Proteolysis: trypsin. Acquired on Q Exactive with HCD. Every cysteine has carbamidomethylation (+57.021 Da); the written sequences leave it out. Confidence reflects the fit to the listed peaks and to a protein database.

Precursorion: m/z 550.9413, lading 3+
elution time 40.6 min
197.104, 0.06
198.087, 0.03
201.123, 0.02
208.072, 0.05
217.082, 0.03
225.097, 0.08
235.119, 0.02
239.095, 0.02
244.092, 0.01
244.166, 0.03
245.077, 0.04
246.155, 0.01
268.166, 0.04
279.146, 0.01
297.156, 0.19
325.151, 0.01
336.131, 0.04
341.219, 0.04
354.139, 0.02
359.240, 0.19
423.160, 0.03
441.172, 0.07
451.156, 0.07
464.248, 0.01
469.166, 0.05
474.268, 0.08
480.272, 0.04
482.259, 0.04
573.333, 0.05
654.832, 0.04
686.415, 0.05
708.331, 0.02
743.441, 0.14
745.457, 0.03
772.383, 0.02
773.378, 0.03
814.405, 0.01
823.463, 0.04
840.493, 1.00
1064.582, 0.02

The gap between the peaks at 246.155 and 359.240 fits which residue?
Spacing 113.085 -> leucine or isoleucine (L/I), residue mass 113.084.

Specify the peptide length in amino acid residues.
Residue count: 16.

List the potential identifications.
EGGVDESHPGLVDLAR - 99%

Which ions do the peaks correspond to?
y8+ = 840.493; y3+ = 359.240; y7+ = 743.441; int SH = 225.097; y4+ = 474.268; int SH-CO = 197.104; y6+ = 686.415; int DESH = 469.166; y5+ = 573.333; int ESH-H2O = 336.131; y8-NH3+ = 823.463; int PGL = 268.166; int PGLVD = 482.259; y9-H2O++ = 480.272; int DE = 245.077; y12++ = 654.832; int ES = 217.082; int HP = 235.119; y10+ = 1064.582; int ESH = 354.139; b4-H2O+ = 325.151; y2+ = 246.155; b3+ = 244.092